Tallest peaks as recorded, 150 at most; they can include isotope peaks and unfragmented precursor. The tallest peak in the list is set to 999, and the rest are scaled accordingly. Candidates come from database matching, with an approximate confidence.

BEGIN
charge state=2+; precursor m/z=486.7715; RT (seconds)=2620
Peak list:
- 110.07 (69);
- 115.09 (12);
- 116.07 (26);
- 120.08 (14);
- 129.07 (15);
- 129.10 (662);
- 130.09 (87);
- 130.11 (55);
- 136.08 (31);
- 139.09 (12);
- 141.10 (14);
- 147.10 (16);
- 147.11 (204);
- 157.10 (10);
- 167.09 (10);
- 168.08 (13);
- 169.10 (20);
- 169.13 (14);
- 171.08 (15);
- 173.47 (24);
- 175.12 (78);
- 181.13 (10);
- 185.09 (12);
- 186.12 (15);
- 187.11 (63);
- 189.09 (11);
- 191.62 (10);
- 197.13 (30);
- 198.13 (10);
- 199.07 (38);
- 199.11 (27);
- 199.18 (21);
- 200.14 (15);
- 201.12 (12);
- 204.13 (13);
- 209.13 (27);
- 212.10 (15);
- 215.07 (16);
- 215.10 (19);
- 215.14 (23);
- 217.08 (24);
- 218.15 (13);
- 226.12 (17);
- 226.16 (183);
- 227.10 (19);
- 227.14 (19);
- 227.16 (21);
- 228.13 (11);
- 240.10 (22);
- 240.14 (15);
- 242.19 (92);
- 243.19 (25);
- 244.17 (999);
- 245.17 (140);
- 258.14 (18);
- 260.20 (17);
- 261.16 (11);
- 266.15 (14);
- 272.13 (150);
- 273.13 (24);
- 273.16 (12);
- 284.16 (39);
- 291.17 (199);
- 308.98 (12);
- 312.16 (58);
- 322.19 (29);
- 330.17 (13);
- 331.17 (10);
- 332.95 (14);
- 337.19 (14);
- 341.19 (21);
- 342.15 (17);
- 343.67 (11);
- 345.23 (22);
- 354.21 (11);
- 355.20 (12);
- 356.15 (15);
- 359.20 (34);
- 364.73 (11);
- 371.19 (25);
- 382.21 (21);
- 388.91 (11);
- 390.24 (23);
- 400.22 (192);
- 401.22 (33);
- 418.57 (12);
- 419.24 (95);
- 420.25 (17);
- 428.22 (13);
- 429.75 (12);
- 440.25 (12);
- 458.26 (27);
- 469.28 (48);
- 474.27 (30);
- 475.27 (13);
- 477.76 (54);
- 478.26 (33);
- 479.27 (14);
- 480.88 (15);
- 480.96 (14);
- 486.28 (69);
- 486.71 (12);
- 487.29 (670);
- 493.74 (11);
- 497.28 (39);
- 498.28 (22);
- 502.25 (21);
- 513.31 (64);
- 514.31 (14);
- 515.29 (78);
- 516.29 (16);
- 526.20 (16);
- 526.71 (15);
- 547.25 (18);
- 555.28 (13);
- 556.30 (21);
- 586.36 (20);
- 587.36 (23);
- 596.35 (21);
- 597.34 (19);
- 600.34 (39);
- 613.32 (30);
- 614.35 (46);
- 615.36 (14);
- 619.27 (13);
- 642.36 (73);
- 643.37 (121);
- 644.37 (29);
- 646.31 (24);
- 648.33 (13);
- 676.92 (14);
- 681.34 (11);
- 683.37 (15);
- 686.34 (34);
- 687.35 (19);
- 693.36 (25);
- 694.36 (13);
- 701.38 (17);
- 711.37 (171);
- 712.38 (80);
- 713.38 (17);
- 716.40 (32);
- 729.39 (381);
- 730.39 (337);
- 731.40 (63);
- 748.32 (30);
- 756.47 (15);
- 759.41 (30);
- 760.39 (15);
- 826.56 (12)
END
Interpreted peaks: y1 147.11, y2 244.17, y3 359.20, y4 458.26, b2 201.12, b5 515.29, b6 614.35, b7 729.39, y1-H2O 129.10, y1-NH3 130.09, y2-H2O 226.16, y2-NH3 227.14, y3-H2O 341.19, y4-H2O 440.25, b5-H2O 497.28, b6-H2O 596.35, b6-NH3 597.34, b7-H2O 711.37, a5 487.29, a6 586.36, parent-H2O++ 477.76, int. VDP 312.16, y1-H2O 13C 130.11, y2-H2O 13C 227.16, y2 13C 245.17, parent-H2O++ 13C 478.26, b5-H2O 13C 498.28, b5 13C 516.29, b7-H2O 13C 712.38, b7-H2O 13C2 713.38, b7 13C 730.39, b7 13C2 731.40
Top candidate: ISSQVVDPK
How sure: good
Modifications: none
Elemental formula: C42H73N11O15
Theoretical neutral mass: 971.5288 Da
Mass error: -0.3 ppm
Matched intensity: 59%
Bonds covered: 5 of 8
Source protein: Biorientation of chromosomes in cell division protein 1-like 2 (BOD1L2, Q8IYS8)
Taxon: Homo sapiens
Order taken from the database: I1-S2, S3-V5

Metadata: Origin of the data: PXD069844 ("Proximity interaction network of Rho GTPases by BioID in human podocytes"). Source organism: Homo sapiens. Sample details: material: immortalized podocytes, streptavidin pulldown; treatment: BioID bait Cdc42; genotype: wild type. Proteolysis was carried out with trypsin. The experiment used Orbitrap Fusion as its mass spectrometer.